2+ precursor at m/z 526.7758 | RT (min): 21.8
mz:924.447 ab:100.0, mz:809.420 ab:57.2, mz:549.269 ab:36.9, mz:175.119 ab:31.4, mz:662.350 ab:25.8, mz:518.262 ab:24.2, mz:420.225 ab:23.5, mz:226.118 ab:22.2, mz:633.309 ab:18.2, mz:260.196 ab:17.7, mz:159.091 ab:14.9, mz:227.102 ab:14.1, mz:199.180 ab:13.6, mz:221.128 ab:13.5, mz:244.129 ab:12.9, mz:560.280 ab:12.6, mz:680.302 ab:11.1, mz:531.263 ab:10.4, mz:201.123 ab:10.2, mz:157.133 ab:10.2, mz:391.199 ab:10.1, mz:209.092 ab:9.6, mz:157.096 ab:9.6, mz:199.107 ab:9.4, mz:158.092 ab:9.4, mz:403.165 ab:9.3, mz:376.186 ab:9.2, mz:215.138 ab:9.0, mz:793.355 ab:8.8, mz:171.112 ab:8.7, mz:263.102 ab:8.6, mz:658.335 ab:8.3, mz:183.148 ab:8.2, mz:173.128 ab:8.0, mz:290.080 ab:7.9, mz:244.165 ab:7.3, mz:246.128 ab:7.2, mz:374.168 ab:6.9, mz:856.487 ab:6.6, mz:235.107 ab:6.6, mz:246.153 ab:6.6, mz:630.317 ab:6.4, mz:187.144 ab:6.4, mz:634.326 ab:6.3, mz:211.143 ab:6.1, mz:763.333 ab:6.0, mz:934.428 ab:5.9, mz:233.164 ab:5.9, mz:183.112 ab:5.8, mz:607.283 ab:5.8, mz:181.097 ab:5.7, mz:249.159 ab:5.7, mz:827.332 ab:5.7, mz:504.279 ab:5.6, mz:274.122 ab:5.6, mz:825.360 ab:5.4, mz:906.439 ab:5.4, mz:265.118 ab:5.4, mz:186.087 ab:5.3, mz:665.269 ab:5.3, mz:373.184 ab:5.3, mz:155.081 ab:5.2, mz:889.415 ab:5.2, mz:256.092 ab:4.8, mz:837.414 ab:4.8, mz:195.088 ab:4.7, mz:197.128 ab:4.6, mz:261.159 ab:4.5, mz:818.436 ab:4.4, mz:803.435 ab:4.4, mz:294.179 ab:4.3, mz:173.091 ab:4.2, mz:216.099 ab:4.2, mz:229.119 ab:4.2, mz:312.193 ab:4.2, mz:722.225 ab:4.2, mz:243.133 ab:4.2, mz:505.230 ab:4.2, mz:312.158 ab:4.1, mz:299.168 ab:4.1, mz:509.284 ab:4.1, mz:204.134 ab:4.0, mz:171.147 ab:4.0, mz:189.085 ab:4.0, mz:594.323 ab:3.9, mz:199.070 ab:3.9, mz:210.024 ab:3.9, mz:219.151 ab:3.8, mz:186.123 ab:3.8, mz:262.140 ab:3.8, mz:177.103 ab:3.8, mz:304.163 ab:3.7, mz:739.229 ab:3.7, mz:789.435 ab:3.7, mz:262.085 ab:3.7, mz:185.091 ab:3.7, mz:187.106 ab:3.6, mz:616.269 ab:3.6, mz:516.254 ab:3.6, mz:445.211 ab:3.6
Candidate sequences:
1. KDFIEC[Carbamidomethyl]LK (0.99)
PTMs: carbamidomethylation on C6; Calculated monoisotopic mass: 1051.5372 Da; Backbone bonds with an ion: 7 of 7
Peaks accounted for: y2 +LK (260.196); y3 +C[Carbamidomethyl] (420.225); y4 +E (549.269); y5 +I (662.350); y6 +F (809.420); y7 +D (924.447); b2 +KD (244.129); b3 +F (391.199); b4 +I (504.279); b6 +EC[Carbamidomethyl] (793.355); b7 +L (906.439); y4-H2O (531.263); b2-H2O (226.118); b2-NH3 (227.102); b3-H2O (373.184); b3-NH3 (374.168); b7-NH3 (889.415); b7-NH3 2+ (445.211); prec-NH3 2+ (518.262); internal IE-CO (215.138); internal FI-CO (233.164); internal DF-CO (235.107); internal IE (243.133); internal C[Carbamidomethyl]L-CO (246.128); internal FI (261.159); internal EC[Carbamidomethyl]-CO (262.085); internal DF (263.102); internal C[Carbamidomethyl]L (274.122); internal EC[Carbamidomethyl] (290.080); internal DFI (376.186); internal IEC[Carbamidomethyl] (403.165); internal DFIE (505.230)

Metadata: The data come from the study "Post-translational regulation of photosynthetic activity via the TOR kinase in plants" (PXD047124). In terms of species, the sample is from Nicotiana benthamiana. Sample conditions: material: leaf; treatment: biotin labelling; time: 2 h; extract: streptavidin enrichment of biotinylated proteins. Proteolysis was carried out with trypsin. MS/MS on Q Exactive, fragmentation by HCD.